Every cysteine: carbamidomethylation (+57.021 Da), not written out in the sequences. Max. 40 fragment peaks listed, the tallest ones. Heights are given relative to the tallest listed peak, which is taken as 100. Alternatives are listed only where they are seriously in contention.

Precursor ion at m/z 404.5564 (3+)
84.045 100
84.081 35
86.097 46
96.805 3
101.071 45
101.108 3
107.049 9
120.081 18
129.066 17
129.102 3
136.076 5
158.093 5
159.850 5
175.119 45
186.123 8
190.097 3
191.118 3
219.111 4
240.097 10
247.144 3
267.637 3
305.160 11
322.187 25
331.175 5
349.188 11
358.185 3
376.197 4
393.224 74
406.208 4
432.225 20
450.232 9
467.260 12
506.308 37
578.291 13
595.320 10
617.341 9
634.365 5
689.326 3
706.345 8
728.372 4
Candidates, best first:
  KGYTQQLAFR (prob. 0.99)
Chemical formula: C55H86N16O15
Explained intensity: 86%
Backbone bonds with an ion: 8 of 9
Order taken from the database: K1-G2
Ions assigned:
84.045: imm. Q-NH3
393.224: y3
86.097: imm. L/I
175.119: y1
101.071: imm. Q
506.308: y4
84.081: imm. K-NH3
322.187: y2
432.225: b4-H2O
120.081: imm. F
578.291: b5
305.160: y2-NH3
349.188: b3
450.232: b4
617.341: y5-NH3
706.345: b6
186.123: b2
634.365: y5
158.093: y1-NH3
136.076: imm. Y
331.175: b3-H2O
219.111: int AF
376.197: y3-NH3
689.326: b6-NH3
191.118: int AF-CO
101.108: a1

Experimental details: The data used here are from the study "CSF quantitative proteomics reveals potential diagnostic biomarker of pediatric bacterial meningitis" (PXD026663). Sample species: Homo sapiens. Recorded for this sample: material: cerebrospinal fluid. Digestion of the proteins employed trypsin. The instrument in this experiment was Q Exactive. Multiply charged fragments may be listed at their singly charged m/z, since the data were charge-deconvoluted.